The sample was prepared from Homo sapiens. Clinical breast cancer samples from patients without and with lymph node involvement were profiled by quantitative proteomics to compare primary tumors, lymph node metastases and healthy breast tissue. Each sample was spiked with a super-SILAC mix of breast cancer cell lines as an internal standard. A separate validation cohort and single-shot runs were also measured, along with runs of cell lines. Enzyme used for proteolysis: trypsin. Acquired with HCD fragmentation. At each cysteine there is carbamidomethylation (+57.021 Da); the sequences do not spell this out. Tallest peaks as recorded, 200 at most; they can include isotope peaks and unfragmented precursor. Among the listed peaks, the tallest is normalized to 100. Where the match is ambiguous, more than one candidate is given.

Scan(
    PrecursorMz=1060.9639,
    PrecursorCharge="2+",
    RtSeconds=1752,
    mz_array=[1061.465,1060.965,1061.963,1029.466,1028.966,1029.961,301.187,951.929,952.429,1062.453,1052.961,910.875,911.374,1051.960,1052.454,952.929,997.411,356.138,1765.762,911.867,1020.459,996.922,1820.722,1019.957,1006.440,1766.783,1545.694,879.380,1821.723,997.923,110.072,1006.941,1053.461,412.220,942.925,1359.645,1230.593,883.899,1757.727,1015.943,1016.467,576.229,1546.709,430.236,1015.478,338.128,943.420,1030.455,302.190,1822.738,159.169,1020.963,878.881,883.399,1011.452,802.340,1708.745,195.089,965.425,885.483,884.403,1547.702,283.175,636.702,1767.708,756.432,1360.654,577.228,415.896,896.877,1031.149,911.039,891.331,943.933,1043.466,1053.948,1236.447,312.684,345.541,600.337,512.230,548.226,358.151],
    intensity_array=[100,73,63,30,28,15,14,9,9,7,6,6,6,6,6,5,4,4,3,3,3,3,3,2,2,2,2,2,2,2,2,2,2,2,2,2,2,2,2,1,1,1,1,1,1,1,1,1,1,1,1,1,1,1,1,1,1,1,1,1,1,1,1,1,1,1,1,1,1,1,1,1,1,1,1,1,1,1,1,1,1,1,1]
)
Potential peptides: {"M[+15.9949]AHGYGEESEEERGLEPGK": 0.99}
Mods: oxidation on M1 | Chemical formula: C87H133N25O35S | Error: +0.7 ppm | Intensity explained: 90% | Bonds covered: 11 of 18 | Species: Homo sapiens | Observed mass: 2119.913 Da
Fragment annotation: 110.072 = imm H, 195.089 = internal-HG, 283.175 = y3-H2O, 301.187 = y3, 302.190 = y3+i, 338.128 = b3-H2O, 356.138 = b3, 358.151 = internal-HGY, 412.220 = y4-H2O, 430.236 = y4, 548.226 = a5, 576.229 = b5, 577.228 = b5+i, 600.337 = y6, 756.432 = y7, 883.399 = y16(2+), 883.899 = y16(2+)+i, 884.403 = y16(2+)+2i, 885.483 = y8, 891.331 = b8, 910.875 = b16(2+), 911.374 = b16(2+)+i, 911.867 = b16(2+)+2i, 942.925 = y17-H2O(2+), 943.420 = y17-H2O(2+)+i, 951.929 = y17(2+), 952.429 = y17(2+)+i, 952.929 = y17(2+)+2i, 1028.966 = precursor-CH4SO(2+), 1029.466 = precursor-CH4SO(2+)+i, 1029.961 = precursor-CH4SO(2+)+2i, 1030.455 = precursor-CH4SO(2+)+3i, 1051.960 = precursor-H2O(2+), 1052.454 = precursor-H2O(2+)+i, 1052.961 = precursor-H2O(2+)+2i, 1053.461 = precursor-H2O(2+)+3i, 1060.965 = precursor(2+), 1061.465 = precursor(2+)+i, 1061.963 = precursor(2+)+2i, 1230.593 = y11, 1236.447 = b11, 1359.645 = y12, 1360.654 = y12+i, 1545.694 = y14, 1546.709 = y14+i, 1547.702 = y14+2i, 1708.745 = y15, 1765.762 = y16, 1820.722 = b16, 1821.723 = b16+i, 1822.738 = b16+2i